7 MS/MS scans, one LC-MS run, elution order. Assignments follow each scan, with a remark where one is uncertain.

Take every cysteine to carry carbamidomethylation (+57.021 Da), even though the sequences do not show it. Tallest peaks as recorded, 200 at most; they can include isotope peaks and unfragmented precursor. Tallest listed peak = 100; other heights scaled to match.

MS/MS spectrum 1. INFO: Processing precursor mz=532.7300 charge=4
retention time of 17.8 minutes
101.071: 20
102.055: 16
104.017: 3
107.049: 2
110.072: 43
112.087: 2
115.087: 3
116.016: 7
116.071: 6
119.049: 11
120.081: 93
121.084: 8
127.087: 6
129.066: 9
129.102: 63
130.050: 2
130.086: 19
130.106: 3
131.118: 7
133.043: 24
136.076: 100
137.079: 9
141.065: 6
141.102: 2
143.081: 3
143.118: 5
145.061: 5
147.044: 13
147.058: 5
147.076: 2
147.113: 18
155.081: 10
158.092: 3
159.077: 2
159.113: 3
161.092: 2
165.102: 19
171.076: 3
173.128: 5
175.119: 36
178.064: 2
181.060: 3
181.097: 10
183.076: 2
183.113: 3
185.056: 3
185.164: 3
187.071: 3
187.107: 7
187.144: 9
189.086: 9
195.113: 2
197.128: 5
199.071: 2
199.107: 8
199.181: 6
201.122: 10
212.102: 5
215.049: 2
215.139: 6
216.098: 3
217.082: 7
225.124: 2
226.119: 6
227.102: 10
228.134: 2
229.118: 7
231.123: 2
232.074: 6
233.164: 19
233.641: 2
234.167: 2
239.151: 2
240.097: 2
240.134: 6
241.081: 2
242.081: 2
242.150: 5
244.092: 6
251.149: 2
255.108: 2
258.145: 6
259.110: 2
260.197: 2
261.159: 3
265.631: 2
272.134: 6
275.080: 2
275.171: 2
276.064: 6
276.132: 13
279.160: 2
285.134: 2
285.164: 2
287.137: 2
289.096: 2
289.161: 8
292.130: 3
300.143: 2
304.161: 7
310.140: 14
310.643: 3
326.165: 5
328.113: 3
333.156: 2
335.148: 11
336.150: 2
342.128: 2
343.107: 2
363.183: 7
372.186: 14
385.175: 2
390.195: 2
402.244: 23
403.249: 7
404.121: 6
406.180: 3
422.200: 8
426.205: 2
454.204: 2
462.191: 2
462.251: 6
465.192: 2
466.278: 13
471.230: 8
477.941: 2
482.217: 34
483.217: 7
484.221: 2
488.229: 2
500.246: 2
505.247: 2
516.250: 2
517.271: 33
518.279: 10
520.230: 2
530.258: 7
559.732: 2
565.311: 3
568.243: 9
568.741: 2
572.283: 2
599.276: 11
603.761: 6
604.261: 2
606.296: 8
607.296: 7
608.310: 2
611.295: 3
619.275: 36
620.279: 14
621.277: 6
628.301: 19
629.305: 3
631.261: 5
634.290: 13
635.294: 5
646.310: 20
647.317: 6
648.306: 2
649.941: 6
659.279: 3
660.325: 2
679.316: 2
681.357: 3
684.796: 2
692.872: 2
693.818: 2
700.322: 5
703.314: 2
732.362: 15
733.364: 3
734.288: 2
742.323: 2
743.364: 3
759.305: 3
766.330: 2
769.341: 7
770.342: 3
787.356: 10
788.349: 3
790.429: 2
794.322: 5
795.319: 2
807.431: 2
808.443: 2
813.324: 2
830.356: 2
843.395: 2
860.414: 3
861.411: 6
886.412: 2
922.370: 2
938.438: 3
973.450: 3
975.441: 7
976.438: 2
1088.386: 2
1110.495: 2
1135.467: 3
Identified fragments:
175.119  y1 +R
335.148  y2 +C
482.217  y3 +F
619.275  y4 +H
310.140  y4++
732.362  y5 +L
860.414  y6 +Q
975.441  y7 +D
488.229  y7++
1135.467  y8 +C
568.243  y8++
603.761  y9++ +A
292.130  b2 +YQ
505.247  b4 +RG
634.290  b5 +E
794.322  b6 +C
922.370  b7 +Q
158.092  y1-NH3
465.192  y3-NH3
843.395  y6-NH3
422.200  y6-NH3++
559.732  y8-NH3++
659.279  y10-NH3++
606.296  a5
766.330  a6
404.121  internal-CDQ
471.230  internal-QRGE
101.071  imm Q
102.055  imm E
110.072  imm H
112.087  imm R-NH3
120.081  imm F
133.043  imm C(cam)
136.076  imm Y
121.084  imm F isotope
137.079  imm Y isotope
310.643  y4++ isotope
336.150  y2 isotope
483.217  y3 isotope
484.221  y3 2nd isotope
568.741  y8++ isotope
604.261  y9++ isotope
620.279  y4 isotope
621.277  y4 2nd isotope
635.294  b5 isotope
733.364  y5 isotope
795.319  b6 isotope
976.438  y7 isotope
Rank 1: YQRGECQACDQLHFCR - 0.99
Modified residues: only the fixed ones | Mass error: +3.6 ppm

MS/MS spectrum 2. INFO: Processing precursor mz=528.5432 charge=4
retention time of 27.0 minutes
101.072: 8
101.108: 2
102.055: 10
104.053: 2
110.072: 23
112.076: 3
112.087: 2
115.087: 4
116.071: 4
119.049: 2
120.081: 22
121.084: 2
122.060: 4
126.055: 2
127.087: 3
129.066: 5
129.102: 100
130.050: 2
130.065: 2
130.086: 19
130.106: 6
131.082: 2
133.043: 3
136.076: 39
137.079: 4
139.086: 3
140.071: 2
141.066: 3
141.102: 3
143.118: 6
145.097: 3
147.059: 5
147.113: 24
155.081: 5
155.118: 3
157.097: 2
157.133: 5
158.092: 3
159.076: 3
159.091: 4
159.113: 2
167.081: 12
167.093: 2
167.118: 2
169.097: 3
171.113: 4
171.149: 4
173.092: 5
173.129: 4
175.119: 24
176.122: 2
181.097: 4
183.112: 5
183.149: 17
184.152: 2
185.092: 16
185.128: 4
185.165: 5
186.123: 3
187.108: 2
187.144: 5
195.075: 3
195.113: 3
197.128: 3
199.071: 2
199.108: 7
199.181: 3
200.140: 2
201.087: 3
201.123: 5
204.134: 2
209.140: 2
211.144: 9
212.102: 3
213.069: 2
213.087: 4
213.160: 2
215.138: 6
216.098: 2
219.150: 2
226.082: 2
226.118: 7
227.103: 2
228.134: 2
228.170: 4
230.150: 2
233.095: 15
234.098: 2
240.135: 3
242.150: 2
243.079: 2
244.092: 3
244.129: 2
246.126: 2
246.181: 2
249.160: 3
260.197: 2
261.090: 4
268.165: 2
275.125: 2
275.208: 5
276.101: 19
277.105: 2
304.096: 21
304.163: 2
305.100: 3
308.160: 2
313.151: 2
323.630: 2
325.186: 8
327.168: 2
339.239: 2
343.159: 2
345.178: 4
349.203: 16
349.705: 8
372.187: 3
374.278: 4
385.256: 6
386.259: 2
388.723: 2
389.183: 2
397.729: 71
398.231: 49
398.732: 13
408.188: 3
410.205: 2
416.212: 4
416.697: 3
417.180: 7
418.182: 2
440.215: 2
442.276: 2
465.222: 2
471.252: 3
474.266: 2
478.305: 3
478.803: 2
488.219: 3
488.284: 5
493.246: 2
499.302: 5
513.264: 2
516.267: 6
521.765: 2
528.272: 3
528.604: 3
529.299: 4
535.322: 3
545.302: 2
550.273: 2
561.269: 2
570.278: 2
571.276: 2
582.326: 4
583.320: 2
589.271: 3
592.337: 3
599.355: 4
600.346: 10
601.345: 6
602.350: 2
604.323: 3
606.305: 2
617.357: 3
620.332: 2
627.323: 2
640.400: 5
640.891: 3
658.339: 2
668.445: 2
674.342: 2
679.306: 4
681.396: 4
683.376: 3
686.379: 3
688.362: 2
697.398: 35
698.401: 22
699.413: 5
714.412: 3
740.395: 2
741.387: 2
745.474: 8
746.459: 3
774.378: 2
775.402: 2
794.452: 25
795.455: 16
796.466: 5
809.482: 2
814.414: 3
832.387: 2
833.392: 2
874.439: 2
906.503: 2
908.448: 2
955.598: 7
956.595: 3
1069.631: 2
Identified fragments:
147.113  y1 +K
275.208  y2 +K
374.278  y3 +V
617.357  y5 +QD
249.160  y6+++ +K
955.598  y8 +PI
478.305  y8++
1069.631  y9 +N
535.322  y9++
640.400  y11++ +PL
304.096  b2 +(carb)-ME
417.180  b3 +I
488.219  b4 +A
589.271  b5 +T
832.387  b7 +KD
416.697  b7++
465.222  b8++ +P
521.765  b9++ +L
627.323  b11++ +NP
129.102  y1-H2O
130.086  y1-NH3
599.355  y5-H2O
600.346  y5-NH3
408.188  b7-NH3++
570.278  b10-NH3++
147.059  a1
276.101  a2
389.183  a3
561.269  a5
101.072  imm Q
101.108  imm K
102.055  imm E
104.053  imm M
277.105  a2 isotope
305.100  b2 isotope
418.182  b3 isotope
478.803  y8++ isotope
601.345  y5-NH3 isotope
602.350  y5-NH3 2nd isotope
833.392  b7 isotope
956.595  y8 isotope
Rank 1: (carb)-MEIATKDPLNPIKQDVKK - 0.99
Modified residues: carbamylation on the N-terminus | Mass error: -0.9 ppm

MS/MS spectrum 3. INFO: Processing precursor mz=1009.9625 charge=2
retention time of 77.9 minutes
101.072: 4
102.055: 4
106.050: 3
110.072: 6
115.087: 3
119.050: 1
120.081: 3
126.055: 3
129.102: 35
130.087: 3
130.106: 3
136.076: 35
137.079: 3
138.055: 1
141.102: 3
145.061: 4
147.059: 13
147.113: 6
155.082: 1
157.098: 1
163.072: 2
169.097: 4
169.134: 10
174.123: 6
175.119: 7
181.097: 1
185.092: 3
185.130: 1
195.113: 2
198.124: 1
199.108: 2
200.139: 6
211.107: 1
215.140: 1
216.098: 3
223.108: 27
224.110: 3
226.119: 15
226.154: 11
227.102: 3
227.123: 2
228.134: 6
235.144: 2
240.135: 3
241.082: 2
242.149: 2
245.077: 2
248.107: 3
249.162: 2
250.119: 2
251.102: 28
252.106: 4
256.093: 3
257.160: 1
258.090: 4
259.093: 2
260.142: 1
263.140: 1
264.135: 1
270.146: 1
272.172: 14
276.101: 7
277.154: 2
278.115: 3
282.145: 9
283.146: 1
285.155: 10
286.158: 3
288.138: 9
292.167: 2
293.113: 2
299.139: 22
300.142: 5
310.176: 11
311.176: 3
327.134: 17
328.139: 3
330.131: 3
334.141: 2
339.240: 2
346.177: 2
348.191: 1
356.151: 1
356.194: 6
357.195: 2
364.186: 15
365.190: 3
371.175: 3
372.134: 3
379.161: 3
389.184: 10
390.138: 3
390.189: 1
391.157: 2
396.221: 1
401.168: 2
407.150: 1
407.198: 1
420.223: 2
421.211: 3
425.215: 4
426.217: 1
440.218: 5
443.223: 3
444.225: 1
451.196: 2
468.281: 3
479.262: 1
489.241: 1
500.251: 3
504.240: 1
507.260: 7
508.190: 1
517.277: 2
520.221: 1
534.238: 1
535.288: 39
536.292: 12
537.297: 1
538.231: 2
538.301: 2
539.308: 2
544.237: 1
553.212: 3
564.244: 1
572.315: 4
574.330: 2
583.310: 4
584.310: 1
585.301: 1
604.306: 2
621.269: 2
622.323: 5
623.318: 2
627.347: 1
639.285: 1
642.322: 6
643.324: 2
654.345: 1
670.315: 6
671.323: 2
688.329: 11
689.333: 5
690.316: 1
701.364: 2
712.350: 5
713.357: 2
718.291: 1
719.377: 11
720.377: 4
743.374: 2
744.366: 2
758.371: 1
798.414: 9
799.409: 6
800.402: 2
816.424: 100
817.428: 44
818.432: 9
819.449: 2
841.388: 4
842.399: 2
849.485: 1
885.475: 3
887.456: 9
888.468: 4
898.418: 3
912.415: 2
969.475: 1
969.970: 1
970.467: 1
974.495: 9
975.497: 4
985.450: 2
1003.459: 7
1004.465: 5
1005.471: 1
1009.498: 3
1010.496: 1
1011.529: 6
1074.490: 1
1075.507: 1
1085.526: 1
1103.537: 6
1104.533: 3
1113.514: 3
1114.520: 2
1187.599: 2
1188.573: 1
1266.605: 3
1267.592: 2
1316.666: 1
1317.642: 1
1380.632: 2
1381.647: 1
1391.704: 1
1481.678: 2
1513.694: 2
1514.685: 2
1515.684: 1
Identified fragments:
147.113  y1 +K
310.176  y2 +Y
535.288  y4 +PQ
622.323  y5 +S
719.377  y6 +P
816.424  y7 +P
887.456  y8 +A
974.495  y9 +S
1103.537  y10 +E
1266.605  y11 +Y
1380.632  y12 +N
1481.678  y13 +T
538.231  b4
639.285  b5 +T
129.102  y1-H2O
130.087  y1-NH3
292.167  y2-H2O
420.223  y3-H2O
421.211  y3-NH3
517.277  y4-H2O
604.306  y5-H2O
701.364  y6-H2O
798.414  y7-H2O
1085.526  y10-H2O
276.101  b2-H2O
389.184  b3-H2O
520.221  b4-H2O
621.269  b5-H2O
264.135  internal-PPS-H2O
282.145  internal-PPS
346.177  internal-LMT
379.161  internal-TNY
507.260  internal-PPSPQ
670.315  internal-PPSPQY
101.072  imm Q
102.055  imm E
136.076  imm Y
130.106  y1-H2O isotope
137.079  imm Y isotope
283.146  internal-PPS isotope
311.176  y2 isotope
390.189  b3-H2O isotope
536.292  y4 isotope
537.297  y4 2nd isotope
671.323  internal-PPSPQY isotope
720.377  y6 isotope
817.428  y7 isotope
818.432  y7 2nd isotope
975.497  y9 isotope
1104.533  y10 isotope
1381.647  y12 isotope
Rank 1: (carb)-SYLMTNYESAPPSPQYK - 0.99
Modified residues: carbamylation on the N-terminus | Mass error: +0.6 ppm

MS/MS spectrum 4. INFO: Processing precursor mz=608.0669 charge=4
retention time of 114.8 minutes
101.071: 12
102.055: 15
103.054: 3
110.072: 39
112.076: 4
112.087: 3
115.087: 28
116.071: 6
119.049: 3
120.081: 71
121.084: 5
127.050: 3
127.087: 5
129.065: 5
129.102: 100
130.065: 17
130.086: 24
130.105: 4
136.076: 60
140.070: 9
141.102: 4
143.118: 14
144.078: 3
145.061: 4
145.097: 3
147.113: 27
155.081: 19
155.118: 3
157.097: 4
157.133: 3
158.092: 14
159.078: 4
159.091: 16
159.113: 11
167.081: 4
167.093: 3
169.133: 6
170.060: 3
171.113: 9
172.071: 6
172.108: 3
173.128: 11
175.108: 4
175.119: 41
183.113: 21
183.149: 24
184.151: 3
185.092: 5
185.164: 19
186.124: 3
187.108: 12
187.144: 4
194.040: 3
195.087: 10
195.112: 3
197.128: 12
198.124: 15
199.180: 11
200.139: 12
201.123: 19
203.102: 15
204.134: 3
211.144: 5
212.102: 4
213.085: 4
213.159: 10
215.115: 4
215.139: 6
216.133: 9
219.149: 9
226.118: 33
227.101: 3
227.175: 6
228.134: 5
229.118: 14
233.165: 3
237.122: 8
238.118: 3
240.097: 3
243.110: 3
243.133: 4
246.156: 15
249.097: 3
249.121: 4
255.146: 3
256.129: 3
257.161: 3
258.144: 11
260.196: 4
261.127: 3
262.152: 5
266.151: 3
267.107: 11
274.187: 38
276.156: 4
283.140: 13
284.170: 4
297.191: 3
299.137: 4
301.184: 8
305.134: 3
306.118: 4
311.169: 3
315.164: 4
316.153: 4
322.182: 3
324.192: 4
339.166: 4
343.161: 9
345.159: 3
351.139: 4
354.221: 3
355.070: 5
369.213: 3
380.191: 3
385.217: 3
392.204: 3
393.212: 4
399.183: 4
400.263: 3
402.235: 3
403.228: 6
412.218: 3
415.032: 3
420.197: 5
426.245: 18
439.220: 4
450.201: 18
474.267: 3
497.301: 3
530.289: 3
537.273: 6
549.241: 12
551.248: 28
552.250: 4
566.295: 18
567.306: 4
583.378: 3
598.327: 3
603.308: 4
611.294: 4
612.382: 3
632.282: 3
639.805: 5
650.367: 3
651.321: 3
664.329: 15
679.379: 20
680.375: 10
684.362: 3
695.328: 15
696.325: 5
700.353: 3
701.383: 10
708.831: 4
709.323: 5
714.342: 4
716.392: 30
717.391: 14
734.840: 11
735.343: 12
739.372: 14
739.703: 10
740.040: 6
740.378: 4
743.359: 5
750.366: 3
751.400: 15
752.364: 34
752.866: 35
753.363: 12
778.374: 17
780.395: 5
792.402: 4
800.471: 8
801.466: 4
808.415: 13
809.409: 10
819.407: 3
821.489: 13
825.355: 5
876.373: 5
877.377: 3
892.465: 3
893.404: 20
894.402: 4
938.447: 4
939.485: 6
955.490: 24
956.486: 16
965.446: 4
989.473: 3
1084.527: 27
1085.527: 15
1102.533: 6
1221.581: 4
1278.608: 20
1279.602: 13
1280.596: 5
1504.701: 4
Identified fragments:
175.119  y1 +R
274.187  y2 +V
403.228  y3 +E
566.295  y4 +Y
679.379  y5 +L
808.415  y6 +E
955.490  y7 +F
1084.527  y8 +E
1221.581  y9 +H
611.294  y9++
1278.608  y10 +G
639.805  y10++
752.364  y12++ +PQ
216.133  b2 +SK
402.235  b4 +SV
716.392  b8
158.092  y1-NH3
257.161  y2-NH3
385.217  y3-H2O
938.447  y7-NH3
695.328  y11-NH3++
743.359  y12-H2O++
198.124  b2-H2O
497.301  b5-H2O
212.102  internal-GGP
258.144  internal-LSG
283.140  internal-PQG
299.137  internal-SGGP
315.164  internal-LSGG
420.197  internal-PQGH
549.241  internal-PQGHE
101.071  imm Q
102.055  imm E
110.072  imm H
112.087  imm R-NH3
120.081  imm F
136.076  imm Y
121.084  imm F isotope
717.391  b8 isotope
752.866  y12++ isotope
753.363  y12++ 2nd isotope
956.486  y7 isotope
1085.527  y8 isotope
1279.602  y10 isotope
1280.596  y10 2nd isotope
Rank 1: SKSVLSGGPLPQGHEFELYEVR - 0.98
Modified residues: none | Mass error: -0.1 ppm

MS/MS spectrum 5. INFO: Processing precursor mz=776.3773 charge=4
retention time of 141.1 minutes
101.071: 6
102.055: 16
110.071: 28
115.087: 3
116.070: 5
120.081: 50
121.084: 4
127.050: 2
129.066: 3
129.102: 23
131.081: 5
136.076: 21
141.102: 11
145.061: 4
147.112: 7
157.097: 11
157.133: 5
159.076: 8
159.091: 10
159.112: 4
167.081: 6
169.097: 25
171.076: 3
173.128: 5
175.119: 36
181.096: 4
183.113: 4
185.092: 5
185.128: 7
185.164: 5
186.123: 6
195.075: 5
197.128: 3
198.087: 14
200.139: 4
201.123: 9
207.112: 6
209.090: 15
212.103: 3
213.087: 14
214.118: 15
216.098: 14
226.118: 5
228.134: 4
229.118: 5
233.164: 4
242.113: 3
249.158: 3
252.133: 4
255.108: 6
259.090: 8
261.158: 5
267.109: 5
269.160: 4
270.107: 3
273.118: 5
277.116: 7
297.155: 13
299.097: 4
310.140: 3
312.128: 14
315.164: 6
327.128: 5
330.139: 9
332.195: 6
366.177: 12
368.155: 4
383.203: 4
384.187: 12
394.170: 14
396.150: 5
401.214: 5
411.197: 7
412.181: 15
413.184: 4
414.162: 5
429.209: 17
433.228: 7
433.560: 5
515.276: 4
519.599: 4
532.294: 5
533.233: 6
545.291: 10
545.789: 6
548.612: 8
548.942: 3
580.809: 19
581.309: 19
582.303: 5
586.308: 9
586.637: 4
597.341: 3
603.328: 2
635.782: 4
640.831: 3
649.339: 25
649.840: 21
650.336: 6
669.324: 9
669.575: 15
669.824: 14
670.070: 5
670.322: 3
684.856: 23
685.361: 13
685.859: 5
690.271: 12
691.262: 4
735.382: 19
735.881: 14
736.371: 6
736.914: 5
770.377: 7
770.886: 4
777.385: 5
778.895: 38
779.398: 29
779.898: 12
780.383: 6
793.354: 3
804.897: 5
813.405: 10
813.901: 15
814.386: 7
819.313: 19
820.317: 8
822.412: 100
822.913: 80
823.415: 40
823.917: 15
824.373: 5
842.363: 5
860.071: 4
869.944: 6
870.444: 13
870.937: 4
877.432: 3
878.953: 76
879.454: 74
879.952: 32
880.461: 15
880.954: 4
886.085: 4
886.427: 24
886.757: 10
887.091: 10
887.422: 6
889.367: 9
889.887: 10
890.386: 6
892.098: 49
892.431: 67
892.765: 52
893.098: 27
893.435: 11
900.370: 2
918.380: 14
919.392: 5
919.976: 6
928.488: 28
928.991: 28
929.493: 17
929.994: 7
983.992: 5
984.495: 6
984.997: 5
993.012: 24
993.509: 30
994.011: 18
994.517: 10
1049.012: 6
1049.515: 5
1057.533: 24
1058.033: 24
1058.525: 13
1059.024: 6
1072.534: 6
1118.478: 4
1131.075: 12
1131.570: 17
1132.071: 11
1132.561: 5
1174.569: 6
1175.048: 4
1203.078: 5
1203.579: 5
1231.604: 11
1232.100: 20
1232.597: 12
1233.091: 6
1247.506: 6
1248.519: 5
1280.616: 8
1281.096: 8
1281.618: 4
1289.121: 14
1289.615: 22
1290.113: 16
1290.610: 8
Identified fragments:
175.119  y1 +R
532.294  y5
603.328  y6 +A
545.291  y11++
580.809  y12++ +A
649.339  y13++ +H
433.228  y13+++
684.856  y14++ +A
735.382  y15++ +T
778.895  y16++ +S
519.599  y16+++
822.412  y17++ +S
548.612  y17+++
878.953  y18++ +L
586.308  y18+++
928.488  y19++ +V
993.012  y20++ +E
1057.533  y21++ +E
1131.075  y22++ +F
1231.604  y25++ +GGS
1289.121  y26++ +N(deam)
892.098  y27+++ +P
157.097  b2 +VG
214.118  b3 +G
315.164  b4 +T
429.209  b5 +N
842.363  b10
1118.478  b12 +FE
1247.506  b13 +E
640.831  y13-NH3++
770.377  y16-NH3++
813.405  y17-H2O++
813.901  y17-NH3++
869.944  y18-H2O++
870.444  y18-NH3++
919.976  y19-NH3++
1049.012  y21-NH3++
297.155  b4-H2O
411.197  b5-H2O
412.181  b5-NH3
129.102  a2
186.123  a3
401.214  a5
127.050  internal-GS-H2O
129.066  internal-AG
131.081  internal-GT-CO
145.061  internal-GS
157.133  internal-LA-CO
159.076  internal-GT
173.128  internal-LS-CO
183.113  internal-LS-H2O
185.092  internal-PN(deam)-CO
185.128  internal-LA
198.087  internal-TN-H2O
201.123  internal-LS
212.103  internal-NP
213.087  internal-PN(deam)
216.098  internal-TN
229.118  internal-EV
255.108  internal-GTN-H2O
259.090  internal-EE
270.107  internal-PN(deam)G
273.118  internal-GTN
277.116  internal-FE
327.128  internal-NPN(deam)
330.139  internal-GGTN
414.162  internal-PN(deam)GGS
101.071  imm Q
102.055  imm E
110.071  imm H
120.081  imm F
121.084  imm F isotope
413.184  b5-NH3 isotope
433.560  y13+++ isotope
545.789  y11++ isotope
548.942  y17+++ isotope
581.309  y12++ isotope
649.840  y13++ isotope
650.336  y13++ 2nd isotope
685.361  y14++ isotope
685.859  y14++ 2nd isotope
735.881  y15++ isotope
770.886  y16-NH3++ isotope
779.398  y16++ isotope
779.898  y16++ 2nd isotope
822.913  y17++ isotope
823.415  y17++ 2nd isotope
823.917  y17++ 3rd isotope
879.454  y18++ isotope
879.952  y18++ 2nd isotope
880.461  y18++ 3rd isotope
892.431  y27+++ isotope
892.765  y27+++ 2nd isotope
893.098  y27+++ 3rd isotope
928.991  y19++ isotope
929.493  y19++ 2nd isotope
929.994  y19++ 3rd isotope
993.509  y20++ isotope
994.011  y20++ 2nd isotope
994.517  y20++ 3rd isotope
1049.515  y21-NH3++ isotope
1058.033  y21++ isotope
1131.570  y22++ isotope
1132.071  y22++ 2nd isotope
1232.100  y25++ isotope
1232.597  y25++ 2nd isotope
1233.091  y25++ 3rd isotope
1248.519  b13 isotope
1289.615  y26++ isotope
1290.113  y26++ 2nd isotope
1290.610  y26++ 3rd isotope
Rank 1: VGGTNPN(deam)GGSFEEVLSSTAHASAQSLAGGSRR - 0.98
Modified residues: deamidation on N7 | Mass error: +1.2 ppm

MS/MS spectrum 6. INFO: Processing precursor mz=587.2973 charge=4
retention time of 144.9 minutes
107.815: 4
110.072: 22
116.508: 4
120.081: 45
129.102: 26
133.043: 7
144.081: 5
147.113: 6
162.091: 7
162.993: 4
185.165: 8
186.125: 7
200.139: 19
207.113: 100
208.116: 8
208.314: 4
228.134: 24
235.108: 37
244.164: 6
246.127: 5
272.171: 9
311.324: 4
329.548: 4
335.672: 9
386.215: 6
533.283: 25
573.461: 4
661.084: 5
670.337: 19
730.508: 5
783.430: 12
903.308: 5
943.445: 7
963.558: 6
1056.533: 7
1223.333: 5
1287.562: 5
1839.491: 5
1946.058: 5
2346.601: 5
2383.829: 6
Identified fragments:
272.171  y2 +PR
386.215  y3 +N
533.283  y4 +F
670.337  y5 +H
335.672  y5++
783.430  y6 +L
943.445  y7 +C
1056.533  y8 +L
235.108  b2 +SF
207.113  a2
186.125  internal-GK
200.139  internal-NL-CO
228.134  internal-NL
110.072  imm H
120.081  imm F
133.043  imm C(cam)
208.116  a2 isotope
Rank 1: SFVLN(deam)LGKDSNNLCLHFNPR - 0.35; else SFVLNLGKDSNN(deam)LCLHFNPR - 0.30; else SFVLNLGKDSN(deam)NLCLHFNPR - 0.25
These differ only in where the modification sits.

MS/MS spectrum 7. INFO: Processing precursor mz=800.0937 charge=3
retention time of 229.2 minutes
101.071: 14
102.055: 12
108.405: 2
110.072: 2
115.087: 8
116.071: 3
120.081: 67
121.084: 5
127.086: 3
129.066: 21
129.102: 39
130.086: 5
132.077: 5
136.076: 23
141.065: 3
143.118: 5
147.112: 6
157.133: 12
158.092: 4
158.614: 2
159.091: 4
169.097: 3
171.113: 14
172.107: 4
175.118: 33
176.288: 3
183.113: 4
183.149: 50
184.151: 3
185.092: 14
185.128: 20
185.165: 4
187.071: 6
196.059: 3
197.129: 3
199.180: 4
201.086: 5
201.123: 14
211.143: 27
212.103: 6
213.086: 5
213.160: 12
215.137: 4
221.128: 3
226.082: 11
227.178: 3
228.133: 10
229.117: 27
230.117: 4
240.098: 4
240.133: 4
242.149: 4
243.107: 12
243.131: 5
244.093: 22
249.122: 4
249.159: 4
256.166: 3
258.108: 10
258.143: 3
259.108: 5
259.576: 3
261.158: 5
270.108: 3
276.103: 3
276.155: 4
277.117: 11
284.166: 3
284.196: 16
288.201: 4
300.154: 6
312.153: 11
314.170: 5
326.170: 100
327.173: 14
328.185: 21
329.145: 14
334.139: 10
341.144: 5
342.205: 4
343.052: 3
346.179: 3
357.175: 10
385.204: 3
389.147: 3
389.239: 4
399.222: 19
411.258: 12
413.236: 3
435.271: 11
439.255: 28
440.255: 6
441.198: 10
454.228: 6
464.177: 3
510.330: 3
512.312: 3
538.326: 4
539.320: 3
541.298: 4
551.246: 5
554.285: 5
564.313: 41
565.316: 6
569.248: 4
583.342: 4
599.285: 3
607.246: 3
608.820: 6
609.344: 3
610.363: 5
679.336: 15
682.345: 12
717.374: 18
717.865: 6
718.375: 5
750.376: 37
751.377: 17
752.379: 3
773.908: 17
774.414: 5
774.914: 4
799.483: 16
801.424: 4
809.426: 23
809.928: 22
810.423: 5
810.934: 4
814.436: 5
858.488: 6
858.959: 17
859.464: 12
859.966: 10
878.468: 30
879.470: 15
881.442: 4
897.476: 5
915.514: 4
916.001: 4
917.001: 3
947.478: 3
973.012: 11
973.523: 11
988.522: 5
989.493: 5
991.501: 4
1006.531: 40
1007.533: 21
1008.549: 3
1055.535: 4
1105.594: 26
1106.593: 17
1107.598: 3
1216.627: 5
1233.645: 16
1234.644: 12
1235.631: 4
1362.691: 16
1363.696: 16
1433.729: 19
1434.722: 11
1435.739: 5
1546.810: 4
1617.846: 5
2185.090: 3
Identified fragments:
175.118  y1 +R
288.201  y2 +I
435.271  y3 +F
564.313  y4 +E
679.336  y5 +D
750.376  y6 +A
878.468  y7 +K
1006.531  y8 +Q
1105.594  y9 +V
1233.645  y10 +Q
1362.691  y11 +E
1433.729  y12 +A
717.374  y12++
1546.810  y13 +L
773.908  y13++
1617.846  y14 +A
809.426  y14++
858.959  y15++ +V
915.514  y16++ +L
973.012  y17++ +D
129.066  b2 +AG
244.093  b3 +D
341.144  b4 +P
454.228  b5 +L
569.248  b6 +D
682.345  b7 +L
158.092  y1-NH3
988.522  y8-H2O
989.493  y8-NH3
1216.627  y10-NH3
608.820  y10-NH3++
226.082  b3-H2O
551.246  b6-H2O
101.071  a2
143.118  internal-VA-CO
157.133  internal-AL-CO
171.113  internal-VA
183.149  internal-PL-CO
185.092  internal-DP-CO
185.128  internal-AL
185.165  internal-LV-CO
187.071  internal-AD
201.086  internal-AE
201.123  internal-LD-CO
211.143  internal-PL
213.086  internal-DP
213.160  internal-LV
228.133  internal-QV
229.117  internal-LD
240.098  internal-EQ-H2O
249.122  internal-EF-CO
256.166  internal-ALA
258.108  internal-EQ
259.108  internal-EF-H2O
261.158  internal-FI
270.108  internal-GDP
277.117  internal-EF
284.196  internal-LVA
314.170  internal-LAE
326.170  internal-DPL
328.185  internal-DLV
329.145  internal-AEQ
357.175  internal-EQV
385.204  internal-ALAE
399.222  internal-DLVA
439.255  internal-PLDL
441.198  internal-DPLD
102.055  imm E
120.081  imm F
121.084  imm F isotope
184.151  internal-PL-CO isotope
327.173  internal-DPL isotope
440.255  internal-PLDL isotope
565.316  y4 isotope
751.377  y6 isotope
752.379  y6 2nd isotope
774.414  y13++ isotope
774.914  y13++ 2nd isotope
809.928  y14++ isotope
810.423  y14++ 2nd isotope
859.464  y15++ isotope
859.966  y15++ 2nd isotope
879.470  y7 isotope
1007.533  y8 isotope
1106.593  y9 isotope
1107.598  y9 2nd isotope
1234.644  y10 isotope
1363.696  y11 isotope
1434.722  y12 isotope
Rank 1: AGDPLDLVALAEQVQKADEFIR - 0.99
Modified residues: none | Mass error: +2.2 ppm

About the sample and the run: Species of origin: Homo sapiens. Cultured ZR-75-1 cells fractionated into cytoplasmic fraction, proteins digested with trypsin, label-free LC-MS/MS on a Q Exactive; duplicate injections per sample. Sample conditions: strain: ZR-75-1; material: cultured breast cancer cells; health: breast carcinoma cell line; method: label-free LC-MS/MS, Q Exactive. Proteins were proteolysed with trypsin. Fragmentation was done with HCD.